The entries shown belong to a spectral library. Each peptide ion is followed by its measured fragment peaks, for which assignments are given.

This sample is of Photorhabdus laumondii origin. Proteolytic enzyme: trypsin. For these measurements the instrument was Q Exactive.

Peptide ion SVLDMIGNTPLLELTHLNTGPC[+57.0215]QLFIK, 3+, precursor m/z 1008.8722
BEGIN PEAKS
'217.137': 8
'229.118': 13 int(LD)
'247.075': 10 int(DM)
'255.171': 6
'260.197': 9 y2
'273.120': 5 int(GNT)
'300.192': 14 b3
'328.188': 6 int(VLD)
'360.159': 27 int(LDM)
'397.208': 25 b4-18
'407.266': 18 y3
'415.164': 11
'415.218': 60 b4
'429.180': 9
'433.174': 6
'470.262': 25
'500.255': 6
'518.265': 10 a5
'520.350': 8 y4
'528.246': 26 b5-18
'546.260': 35 b5
'631.350': 6 a6
'641.335': 7 b6-18
'659.344': 9 b6
'705.368': 12 y12-18^2+
'716.362': 5 b7
'821.444': 10 y14^2+
'885.966': 6 y15^2+
'905.493': 11 y7
'942.510': 6 y16^2+
'962.513': 18 y8
'1004.517': 5
'1039.068': 7 y18-17^2+
'1047.578': 55 y18^2+
'1063.561': 15 y9
'1076.577': 6
'1089.594': 6 y19-17^2+
'1091.550': 8
'1092.553': 9
'1098.100': 16 y19^2+
'1098.601': 25 y19^2+ 13C
'1146.613': 8 y20-17^2+
'1155.123': 15 y20^2+
'1155.622': 23 y20^2+ 13C
'1174.631': 14 y21-18^2+
'1175.123': 35 y21-17^2+
'1177.605': 27 y10
'1183.635': 100 y21^2+
'1189.660': 12
'1231.180': 5 y22-18^2+
'1231.668': 15 y22-17^2+
'1240.184': 36 y22^2+
'1242.146': 6
'1290.690': 19 y11
'1303.715': 6
'1305.704': 13 y23^2+
'1354.700': 8 y24-17^2+
'1363.213': 14 y24^2+
'1419.749': 6 y25^2+
'1427.749': 21 y12
'1528.796': 19 y13
'1641.888': 12 y14
'1770.925': 10 y15
'2094.164': 6
END PEAKS
How sure: 99%

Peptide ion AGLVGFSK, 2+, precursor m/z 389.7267
BEGIN PEAKS
'60.045': 3 S immonium
'70.030': 2
'70.066': 8
'72.082': 17 V immonium
'84.045': 4
'84.081': 10 K-17 immonium
'86.097': 100 L/I immonium
'87.056': 4
'88.040': 2
'101.072': 9 a2
'101.108': 2 K immonium
'110.072': 7
'120.081': 24 F immonium
'129.066': 11 b2
'129.103': 14 y1-18
'130.065': 2
'130.087': 7 y1-17
'136.076': 5
'143.118': 7 int(GL-28)
'147.113': 17 y1
'159.092': 3
'171.113': 3 int(GL)
'173.129': 4
'175.119': 7
'177.102': 2 int(GF-28)
'182.129': 4
'183.113': 13
'185.165': 9 int(LV-28)
'186.124': 3
'191.117': 2
'197.129': 3
'200.139': 5
'204.134': 15
'205.097': 2 int(GF)
'207.113': 4 int(FS-28)
'210.123': 2
'211.107': 2 y4-17^2+
'213.160': 3 int(LV)
'214.155': 1 a3
'216.134': 4 y2-18
'233.165': 2
'234.145': 16 y2
'235.108': 4 int(FS)
'242.150': 13 b3
'244.165': 1
'247.108': 5
'249.160': 7
'270.183': 1 int(GLV)
'277.155': 2
'313.223': 2
'317.218': 9
'372.225': 1
'380.722': 11 precursor-18^2+
'381.218': 8 y3
'438.235': 30 y4
'444.222': 3
'464.287': 2
'528.302': 1
'534.302': 1
'537.304': 25 y5
'551.319': 7
'560.290': 2
'650.388': 5 y6
'707.409': 9 y7
END PEAKS
How sure: 99%

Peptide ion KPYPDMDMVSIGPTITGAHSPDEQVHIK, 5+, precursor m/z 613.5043
BEGIN PEAKS
'226.155': 8 b2
'238.118': 11 int(GPT-18)
'256.129': 22 int(GPT)
'260.197': 11 y2
'296.197': 24
'341.219': 8
'351.202': 9
'367.234': 8
'389.217': 12 b3
'395.267': 16
'397.256': 17 y3
'417.250': 9
'454.205': 10
'459.155': 14 int(PDMD)
'466.304': 16
'483.258': 12 y8^2+
'501.270': 13
'514.301': 27
'538.947': 20
'542.338': 11
'571.301': 8
'571.633': 9
'577.302': 39 y16^3+
'582.755': 8 b10^2+
'585.376': 13
'590.304': 13
'595.301': 12 y10^2+
'596.310': 14 y17^3+
'601.298': 14 b5
'602.291': 23
'650.323': 8 y12-18^2+
'659.330': 24 y12^2+
'700.850': 15 y13-18^2+
'709.855': 81 y13^2+
'715.373': 14
'727.435': 11
'732.336': 10 b6
'735.372': 9
'753.426': 12 y6
'757.393': 9 y14-18^2+
'764.362': 8
'764.864': 9
'766.398': 41 y14^2+
'807.912': 11 y15-18^2+
'812.409': 8
'814.441': 8
'816.922': 48 y15^2+
'821.404': 8
'822.416': 12
'833.446': 9
'840.524': 13
'847.366': 87 b7
'865.449': 21 y16^2+
'884.953': 11 y17-18^2+
'893.959': 90 y17^2+
'956.553': 16
'965.507': 43 y8
'978.406': 100 b8
'1000.544': 12
'1052.538': 26 y9
'1077.475': 22 b9
'1146.498': 25 b10-18
'1164.511': 20 b10
'1189.598': 10 y10
END PEAKS
How sure: 99%

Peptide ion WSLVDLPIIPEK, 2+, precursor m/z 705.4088
BEGIN PEAKS
'102.056': 4 E immonium
'104.053': 5
'110.072': 4
'120.081': 12
'129.103': 8 y1-18
'130.065': 23
'130.087': 5 y1-17
'132.081': 8
'136.076': 10
'147.113': 14 y1
'156.081': 5
'159.092': 60 W immonium
'170.060': 8
'173.129': 5 int(SL-28)
'175.119': 5
'183.149': 5 int(LP-28)
'185.165': 14 int(LV-28)
'197.129': 3
'199.109': 4 int(PE-28)
'201.124': 9 int(SL)
'211.144': 13 int(LP)
'213.160': 7 int(LV)
'215.139': 6
'217.136': 4
'227.103': 12 int(PE)
'228.113': 6
'228.135': 6
'239.082': 4
'245.165': 4
'246.124': 9 a2
'256.108': 26 b2-18
'257.091': 13
'274.119': 24 b2
'276.156': 4 y2
'324.229': 11 int(LPI)
'326.171': 5 int(DLP)
'328.188': 8 int(LVD)
'342.180': 5
'355.199': 4 y3-18
'369.192': 31 b3-18
'373.209': 100 y3
'387.203': 10 b3
'439.257': 11 int(DLPI)
'441.267': 3 int(LVDL)
'486.293': 13 y4
'528.301': 4
'530.303': 4
'538.327': 7
'552.340': 7
'584.273': 9
'601.295': 4 b5
'651.410': 6
'656.376': 4
'696.431': 36 y6
'697.444': 10 y6 13C
'787.418': 8
'809.515': 14 y7
'816.523': 5
'867.448': 4
'924.541': 25
'1023.611': 18 y9
'1136.700': 12 y10
'1137.718': 6 y10 13C
'1223.726': 10 y11
END PEAKS
How sure: 99%

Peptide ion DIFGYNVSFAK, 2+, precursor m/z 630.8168
BEGIN PEAKS
'87.056': 1 N immonium
'88.040': 2 a1
'102.055': 1
'110.072': 1
'120.081': 54 F immonium
'129.103': 3 y1-18
'130.087': 2 y1-17
'136.076': 13 Y immonium
'141.102': 3
'147.113': 6 y1
'148.061': 2
'156.102': 4
'173.092': 2
'175.119': 2
'177.103': 4 int(FG-28)
'183.113': 4
'184.097': 1
'185.165': 1
'201.124': 100 a2
'205.097': 7 int(FG)
'214.118': 1 int(NV)
'216.099': 2
'217.099': 1
'218.150': 6 y2
'226.082': 1
'229.118': 25 b2
'244.093': 3
'251.103': 1
'278.113': 2 int(YN)
'331.165': 1
'335.135': 4 int(GYN)
'346.176': 2
'358.177': 1 b3-18
'365.219': 7 y3
'368.160': 1 int(FGY)
'376.187': 2 b3
'406.209': 1
'414.716': 1 y7^2+
'433.208': 3 b4
'434.195': 2
'437.181': 1
'452.250': 17 y4
'482.201': 2 int(FGYN)
'508.250': 1 y9-17^2+
'516.762': 2 y9^2+
'536.249': 2
'551.319': 7 y5
'553.276': 1
'581.270': 2
'648.335': 1 y6-17
'650.293': 2
'665.363': 13 y6
'668.303': 1
'722.432': 1
'735.340': 1
'811.410': 2
'828.426': 11 y7
'885.447': 34 y8
'903.463': 3
'974.469': 1
'1015.524': 2
'1016.544': 3
'1032.516': 26 y9
'1155.570': 1
END PEAKS
How sure: 99%